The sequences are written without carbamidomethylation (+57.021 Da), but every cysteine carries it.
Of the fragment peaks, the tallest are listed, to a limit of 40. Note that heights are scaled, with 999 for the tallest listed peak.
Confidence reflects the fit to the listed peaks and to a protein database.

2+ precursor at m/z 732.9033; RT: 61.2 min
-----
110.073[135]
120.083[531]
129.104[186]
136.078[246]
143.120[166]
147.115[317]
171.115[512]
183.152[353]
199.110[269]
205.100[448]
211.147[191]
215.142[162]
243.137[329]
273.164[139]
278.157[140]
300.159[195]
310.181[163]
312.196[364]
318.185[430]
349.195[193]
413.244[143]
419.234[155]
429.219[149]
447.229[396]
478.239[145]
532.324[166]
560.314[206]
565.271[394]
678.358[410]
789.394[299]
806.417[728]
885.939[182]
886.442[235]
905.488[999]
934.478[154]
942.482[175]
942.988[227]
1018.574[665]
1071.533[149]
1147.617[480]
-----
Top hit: FGLELVQLSEAMK
Confidence: near certain, 99%
Competing matches: none close
Modifications: none; Error: +15.4 ppm; Intensity explained: 75%; Backbone bonds with an ion: 11 of 12; Source protein: Aspartate--tRNA(Asp/Asn) ligase (aspS, A0AAW9K0X2); Location: 294-306; Taxon: Carnobacterium maltaromaticum; Measured neutral mass: 1463.792 Da; Order taken from the database: F1-G2
Ion assignments:
120.083  imm(F)
129.104  y1-H2O
143.120  GL-CO internal
147.115  y1
171.115  GL internal
205.100  b2
215.142  LE-CO internal
243.137  LE internal
278.157  y2
300.159  GLE internal
318.185  b3
349.195  y3
413.244  GLEL internal
419.234  a4
429.219  b4-H2O
447.229  b4
478.239  y4
532.324  a5
560.314  b5
565.271  y5
678.358  y6
789.394  y7-NH3
806.417  y7
905.488  y8
1018.574  y9
1147.617  y10

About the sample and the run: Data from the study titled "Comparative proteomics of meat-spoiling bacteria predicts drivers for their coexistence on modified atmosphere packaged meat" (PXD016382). Experimental condition: material: bacterial cells; medium: meat simulation medium; time: exponential growth phase. The enzyme used for digestion was trypsin. Fragment spectra were generated by HCD and measured on Q Exactive HF-X.